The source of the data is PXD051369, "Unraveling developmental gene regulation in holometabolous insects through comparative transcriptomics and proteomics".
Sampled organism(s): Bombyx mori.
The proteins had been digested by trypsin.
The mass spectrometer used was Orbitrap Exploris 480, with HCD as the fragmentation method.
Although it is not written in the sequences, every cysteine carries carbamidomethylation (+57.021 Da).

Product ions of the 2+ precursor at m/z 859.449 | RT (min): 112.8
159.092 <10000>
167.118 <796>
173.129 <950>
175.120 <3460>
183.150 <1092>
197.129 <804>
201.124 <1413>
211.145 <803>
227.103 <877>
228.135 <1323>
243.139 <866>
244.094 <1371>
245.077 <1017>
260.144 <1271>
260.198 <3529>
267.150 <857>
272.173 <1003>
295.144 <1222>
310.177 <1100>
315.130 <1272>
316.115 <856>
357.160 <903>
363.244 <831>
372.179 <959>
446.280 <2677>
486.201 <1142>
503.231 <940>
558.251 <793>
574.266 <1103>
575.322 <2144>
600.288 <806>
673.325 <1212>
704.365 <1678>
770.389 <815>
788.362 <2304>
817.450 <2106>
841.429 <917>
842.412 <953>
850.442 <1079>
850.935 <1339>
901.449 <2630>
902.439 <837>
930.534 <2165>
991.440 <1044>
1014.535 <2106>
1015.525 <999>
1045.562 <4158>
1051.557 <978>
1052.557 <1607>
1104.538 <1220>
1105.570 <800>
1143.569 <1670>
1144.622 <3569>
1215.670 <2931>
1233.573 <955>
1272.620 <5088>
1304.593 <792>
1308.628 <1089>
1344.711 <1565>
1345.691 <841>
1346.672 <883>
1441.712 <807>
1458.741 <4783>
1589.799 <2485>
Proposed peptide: KMNEAVDILEEWLK - 99%
Calculated monoisotopic mass: 1716.8757 Da
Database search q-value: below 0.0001
Observed mass: 1716.883 Da
Residues whose order the peaks leave open: L13-K14
Peak assignments: 159.092 -> imm W, 244.094 -> NE internal, 260.144 -> b2+, 260.198 -> y2+, 315.130 -> NEA internal, 357.160 -> b3-NH3+, 372.179 -> LEE internal, 446.280 -> y3+, 486.201 -> b4-NH3+, 503.231 -> b4+, 574.266 -> b5+, 575.322 -> y4+, 704.365 -> y5+, 788.362 -> b7+, 817.450 -> y6+, 850.442 -> p-H2O++, 850.935 -> p-NH3++, 901.449 -> b8+, 930.534 -> y7+, 1014.535 -> b9+, 1045.562 -> y8+, 1143.569 -> b10+, 1144.622 -> y9+, 1215.670 -> y10+, 1272.620 -> b11+, 1344.711 -> y11+, 1458.741 -> y12+, 1589.799 -> y13+